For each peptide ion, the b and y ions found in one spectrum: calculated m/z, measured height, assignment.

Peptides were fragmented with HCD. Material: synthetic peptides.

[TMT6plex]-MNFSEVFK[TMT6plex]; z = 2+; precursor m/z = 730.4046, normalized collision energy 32
361.211,929[b1] 376.276,889[y1] 475.254,739[b2] 523.344,999[y2] 622.322,460[b3] 622.413,679[y3] 709.354,350[b4] 751.455,360[y4] 838.397,759[b5] 937.465,989[b6]
985.556,490[y6] 1084.533,549[b7] 1099.599,939[y7]

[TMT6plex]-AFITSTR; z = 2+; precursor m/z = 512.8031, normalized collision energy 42
175.119,999[y1] 276.167,110[y2] 301.207,480[b1] 363.199,80[y3] 448.276,639[b2] 464.246,80[y4] 561.360,270[b3] 577.330,60[y5] 662.407,140[b4] 724.399,90[y6]
749.440,50[b5]

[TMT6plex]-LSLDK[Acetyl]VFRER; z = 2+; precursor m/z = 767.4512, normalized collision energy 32
175.119,589[y1] 304.162,110[y2] 343.254,390[b1] 430.286,130[b2] 438.756,120[y6^2] 543.370,90[b3] 615.874,80[b8^2] 658.397,999[b4] 680.395,529[b9^2] 828.503,110[b5]
876.505,599[y6] 927.571,110[b6] 991.532,60[y7] 1104.616,50[y8] 1191.648,70[y9] 1359.783,230[b9]

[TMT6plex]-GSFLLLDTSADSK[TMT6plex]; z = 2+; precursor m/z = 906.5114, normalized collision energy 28
287.192,40[b1] 374.224,80[b2] 376.276,100[y1] 463.308,999[y2] 521.292,150[b3] 578.335,100[y3] 634.376,320[b4] 649.372,70[y4] 736.404,120[y5] 747.460,390[b5]
837.452,559[y6] 860.544,270[b6] 952.478,320[y7] 975.571,519[b7] 1065.562,230[y8] 1076.619,50[b8] 1163.651,50[b9] 1178.647,170[y9] 1234.688,30[b10] 1291.731,60[y10]
1349.715,400[b11] 1436.747,20[b12] 1438.799,30[y11]

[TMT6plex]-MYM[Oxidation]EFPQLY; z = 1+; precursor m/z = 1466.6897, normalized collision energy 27
361.211,50[b1] 520.277,120[y4] 524.274,80[b2] 667.345,60[y5] 671.309,70[b3] 800.352,280[b4] 947.420,999[b5] 1044.473,50[b6] 1172.532,210[b7] 1285.616,350[b8]

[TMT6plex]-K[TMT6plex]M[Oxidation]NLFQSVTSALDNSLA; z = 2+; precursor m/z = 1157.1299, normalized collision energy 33
587.428,230[b1] 711.913,579[b8^2] 762.436,649[b9^2] 805.952,659[b10^2] 841.471,869[b11^2] 898.013,440[b12^2] 955.526,999[b13^2] 961.591,130[b4] 1012.548,559[b14^2] 1056.064,539[b15^2]
1108.659,240[b5] 1112.606,150[b16^2] 1236.718,140[b6] 1323.750,100[b7] 1422.818,140[b8] 1523.866,110[b9]

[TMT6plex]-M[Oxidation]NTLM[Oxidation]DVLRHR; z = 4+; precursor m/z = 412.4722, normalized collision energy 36
175.119,913[y1] 234.643,43[y3^2] 291.185,114[y4^2] 312.178,228[y2] 340.719,999[y5^2] 377.206,400[b1] 398.233,457[y6^2] 468.279,57[y3] 471.751,428[y7^2] 491.249,428[b2]
528.293,257[y8^2] 581.363,29[y4] 592.296,271[b3] 705.380,57[b4] 795.458,29[y6]

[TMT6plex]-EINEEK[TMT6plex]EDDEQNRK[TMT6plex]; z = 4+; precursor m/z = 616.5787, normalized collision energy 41
323.714,50[y3^2] 359.213,480[b1] 376.276,410[y1] 387.743,310[y4^2] 452.264,999[y5^2] 472.297,230[b2] 509.778,579[y6^2] 540.630,60[y9^3] 567.291,90[y7^2] 583.644,90[y10^3]
586.340,270[b3] 601.345,140[b6^2] 631.812,90[y8^2] 664.673,50[y12^3] 665.866,120[b7^2] 696.680,60[b13^3] 702.367,160[y13^3] 715.382,220[b4] 723.380,340[b8^2] 780.893,679[b9^2]
844.425,160[b5] 845.415,180[b10^2] 903.521,70[y5] 909.444,90[b11^2] 966.465,90[b12^2] 1018.548,90[y6]

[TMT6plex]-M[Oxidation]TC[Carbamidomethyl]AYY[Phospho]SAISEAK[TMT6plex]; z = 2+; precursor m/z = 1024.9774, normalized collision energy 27
376.276,899[y1] 377.206,559[b1] 447.313,999[y2] 478.253,370[b2] 576.355,300[y3] 638.284,430[b3] 663.387,909[y4] 709.321,290[b4] 776.472,350[y5] 847.509,140[y6]
872.384,190[b5] 934.541,310[y7] 1115.414,130[b6] 1177.570,210[y8] 1273.483,110[b8] 1340.634,150[y9] 1386.567,250[b9] 1411.671,200[y10] 1602.642,150[b11] 1672.749,230[y12]

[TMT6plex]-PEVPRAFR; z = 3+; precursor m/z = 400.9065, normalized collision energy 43
175.119,549[y1] 275.166,10[y4^2] 322.187,100[y2] 323.693,170[y5^2] 327.223,40[b1] 373.227,280[y6^2] 393.224,260[y3] 404.748,90[b5^2] 437.748,40[y7^2] 456.266,999[b2]
555.334,110[b3] 646.378,50[y5] 745.447,10[y6]